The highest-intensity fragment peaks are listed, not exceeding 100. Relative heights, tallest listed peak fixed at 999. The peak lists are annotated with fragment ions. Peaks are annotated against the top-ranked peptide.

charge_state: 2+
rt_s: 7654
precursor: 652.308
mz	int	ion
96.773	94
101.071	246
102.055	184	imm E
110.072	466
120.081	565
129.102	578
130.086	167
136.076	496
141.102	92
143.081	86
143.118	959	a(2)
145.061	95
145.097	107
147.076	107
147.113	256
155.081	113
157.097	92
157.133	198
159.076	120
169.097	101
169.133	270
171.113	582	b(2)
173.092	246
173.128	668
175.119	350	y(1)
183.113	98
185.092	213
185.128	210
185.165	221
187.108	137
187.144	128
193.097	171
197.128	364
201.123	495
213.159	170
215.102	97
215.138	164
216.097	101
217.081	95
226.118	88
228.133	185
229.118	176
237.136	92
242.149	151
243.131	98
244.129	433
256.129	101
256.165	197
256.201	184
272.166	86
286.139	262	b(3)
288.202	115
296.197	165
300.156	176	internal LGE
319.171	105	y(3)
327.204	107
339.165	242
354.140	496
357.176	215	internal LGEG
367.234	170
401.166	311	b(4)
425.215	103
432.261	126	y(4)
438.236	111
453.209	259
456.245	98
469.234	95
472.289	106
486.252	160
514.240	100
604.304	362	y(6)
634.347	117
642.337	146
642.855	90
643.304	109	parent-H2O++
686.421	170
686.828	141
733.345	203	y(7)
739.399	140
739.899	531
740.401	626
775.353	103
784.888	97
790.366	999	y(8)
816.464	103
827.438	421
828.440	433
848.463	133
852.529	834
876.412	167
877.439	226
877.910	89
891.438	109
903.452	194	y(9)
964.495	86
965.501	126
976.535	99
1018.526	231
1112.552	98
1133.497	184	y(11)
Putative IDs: {"GLDDLGEGDLSGR": "99%"}
Modified residues: none
Chemical formula: C52H86N16O23
Cleavages seen: 9 of 12
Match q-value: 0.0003
Observed mass: 1302.601 Da
Residues the ladder does not order: G1-L2, G8-D9, S11-G12

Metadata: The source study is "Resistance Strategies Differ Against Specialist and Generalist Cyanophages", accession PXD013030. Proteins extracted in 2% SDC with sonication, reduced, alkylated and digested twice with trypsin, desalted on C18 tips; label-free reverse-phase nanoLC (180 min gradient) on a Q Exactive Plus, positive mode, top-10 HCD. Sample details: organism: Synechococcus; treatment: cyanophage infection. Proteolysis was carried out with trypsin. Ions fragmented via HCD.